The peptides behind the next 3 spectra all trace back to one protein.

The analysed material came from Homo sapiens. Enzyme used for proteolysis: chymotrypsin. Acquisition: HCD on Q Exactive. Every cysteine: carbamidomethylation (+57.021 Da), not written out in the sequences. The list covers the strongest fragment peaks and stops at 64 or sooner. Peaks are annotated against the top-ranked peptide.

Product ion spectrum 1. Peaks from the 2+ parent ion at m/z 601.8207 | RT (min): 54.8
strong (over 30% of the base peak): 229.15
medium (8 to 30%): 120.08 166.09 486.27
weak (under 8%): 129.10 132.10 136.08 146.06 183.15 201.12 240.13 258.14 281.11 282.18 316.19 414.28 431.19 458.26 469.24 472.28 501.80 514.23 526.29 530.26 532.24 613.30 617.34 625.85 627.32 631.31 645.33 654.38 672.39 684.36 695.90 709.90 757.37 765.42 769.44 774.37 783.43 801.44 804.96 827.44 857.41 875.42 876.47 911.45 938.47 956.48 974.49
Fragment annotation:
- 132.10: y1
- 229.15: y2
- 431.19: b3
- 532.24: b4
- 645.33: b5
- 774.37: b6
- 875.42: b7
- 974.49: b8
- 514.23: b4-H2O
- 627.32: b5-H2O
- 857.41: b7-H2O
- 956.48: b8-H2O
- 146.06: a1
- 201.12: TV internal
- 240.13: EK-H2O internal
- 258.14: EK internal
- 472.28: EKTL internal
Sequence: [Acetyl]-MEKTLETVPL, probability 99%

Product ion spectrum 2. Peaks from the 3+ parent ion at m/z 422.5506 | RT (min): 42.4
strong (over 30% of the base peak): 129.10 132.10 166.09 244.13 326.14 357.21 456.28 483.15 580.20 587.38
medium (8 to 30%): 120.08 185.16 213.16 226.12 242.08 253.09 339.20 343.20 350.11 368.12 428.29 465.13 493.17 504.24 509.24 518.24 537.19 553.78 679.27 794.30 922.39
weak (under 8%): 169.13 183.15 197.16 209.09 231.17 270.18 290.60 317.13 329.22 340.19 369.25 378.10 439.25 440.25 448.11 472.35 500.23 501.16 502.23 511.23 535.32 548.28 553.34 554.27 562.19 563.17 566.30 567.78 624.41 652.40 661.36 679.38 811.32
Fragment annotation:
- 132.10: y1
- 231.17: y2
- 472.35: y4
- 587.38: y5
- 368.12: b3
- 483.15: b4
- 242.08: b4²⁺
- 580.20: b5
- 290.60: b5²⁺
- 679.27: b6
- 794.30: b7
- 922.39: b8
- 518.24: b9²⁺
- 567.78: b10²⁺
- 213.16: y2-H2O
- 350.11: b3-H2O
- 465.13: b4-H2O
- 562.19: b5-H2O
- 509.24: b9-H2O²⁺
- 244.13: DK internal
- 253.09: DH internal
- 343.20: VDK internal
- 357.21: DKI internal
- 440.25: PVDK internal
- 456.28: VDKI internal
- 553.34: PVDKI internal
- 652.40: PVDKIV internal
Sequence: DDHDPVDKIVL, probability 99%

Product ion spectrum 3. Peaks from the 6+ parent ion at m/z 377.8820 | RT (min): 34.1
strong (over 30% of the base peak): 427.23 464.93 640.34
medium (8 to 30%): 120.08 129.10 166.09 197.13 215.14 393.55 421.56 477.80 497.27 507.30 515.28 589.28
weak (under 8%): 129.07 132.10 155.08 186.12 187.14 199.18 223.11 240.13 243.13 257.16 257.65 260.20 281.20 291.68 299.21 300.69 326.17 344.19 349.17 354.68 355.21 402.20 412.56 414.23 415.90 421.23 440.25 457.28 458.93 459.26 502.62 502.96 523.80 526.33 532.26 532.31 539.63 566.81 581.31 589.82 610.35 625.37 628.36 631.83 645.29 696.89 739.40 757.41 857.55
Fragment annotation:
- 166.09: y1
- 223.11: y2
- 507.30: y4
- 532.31: y9²⁺
- 355.21: y9³⁺
- 589.82: y10²⁺
- 393.55: y10³⁺
- 640.34: y11²⁺
- 427.23: y11³⁺
- 696.89: y12²⁺
- 464.93: y12³⁺
- 502.62: y13³⁺
- 186.12: b2
- 299.21: b3
- 414.23: b4
- 515.28: b5
- 628.36: b6
- 757.41: b7
- 523.80: y9-NH3²⁺
- 581.31: y10-NH3²⁺
- 631.83: y11-NH3²⁺
- 281.20: b3-H2O
- 497.27: b5-H2O
- 610.35: b6-H2O
- 739.40: b7-H2O
- 187.14: TI-CO internal
- 197.13: TI-H2O internal
- 215.14: TI internal
- 243.13: IE internal
- 120.08: Imm-F
- 502.96: y13³⁺ M+1
Sequence: GKIDTIEIITDRQSGKKRGF, probability 99%

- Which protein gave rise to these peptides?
  Heterogeneous nuclear ribonucleoproteins A2/B1 (HNRNPA2B1, P22626).

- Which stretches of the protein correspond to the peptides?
  MEKTLETVPL (1-10), GKIDTIEIITDRQSGKKRGF (136-155), DDHDPVDKIVL (161-171).

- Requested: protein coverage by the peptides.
  Coverage 12% (41/353 residues).